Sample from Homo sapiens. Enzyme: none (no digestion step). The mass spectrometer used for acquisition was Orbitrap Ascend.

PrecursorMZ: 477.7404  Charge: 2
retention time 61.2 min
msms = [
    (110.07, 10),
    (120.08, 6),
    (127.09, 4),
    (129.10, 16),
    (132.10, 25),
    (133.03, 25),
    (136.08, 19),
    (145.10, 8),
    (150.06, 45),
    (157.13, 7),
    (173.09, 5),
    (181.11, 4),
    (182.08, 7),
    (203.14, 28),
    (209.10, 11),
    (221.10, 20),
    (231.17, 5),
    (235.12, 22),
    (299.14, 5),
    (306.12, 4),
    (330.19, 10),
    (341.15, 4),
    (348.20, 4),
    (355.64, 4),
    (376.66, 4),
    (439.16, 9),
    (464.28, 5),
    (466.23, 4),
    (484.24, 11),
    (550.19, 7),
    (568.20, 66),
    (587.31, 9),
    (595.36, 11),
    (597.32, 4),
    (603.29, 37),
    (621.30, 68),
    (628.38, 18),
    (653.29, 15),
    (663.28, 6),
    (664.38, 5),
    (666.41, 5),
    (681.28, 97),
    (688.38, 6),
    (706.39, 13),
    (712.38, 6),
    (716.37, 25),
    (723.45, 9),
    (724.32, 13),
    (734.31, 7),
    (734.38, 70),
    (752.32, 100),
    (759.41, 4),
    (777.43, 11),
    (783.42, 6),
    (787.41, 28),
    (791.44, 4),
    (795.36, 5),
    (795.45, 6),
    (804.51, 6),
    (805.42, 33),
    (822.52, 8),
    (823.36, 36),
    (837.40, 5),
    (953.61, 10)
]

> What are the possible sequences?
HPLSADIAM
Reliability: very high, 99%
Next best: none close

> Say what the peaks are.
150.06 → y1
221.10 → y2
235.12 → b2
348.20 → b3
621.30 → b6
734.38 → b7
805.42 → b8
330.19 → b3-H2O
603.29 → b6-H2O
716.37 → b7-H2O
787.41 → b8-H2O
706.39 → a7
777.43 → a8
484.24 → int PLSAD
597.32 → int PLSADI
110.07 → imm H
Apparently also in the isolation window: HADDELAAL [z=2] - y1 132.10, y2 203.14, b2 209.10, b4 439.16, b5 568.20, b6 681.28, b7 752.32, b8 823.36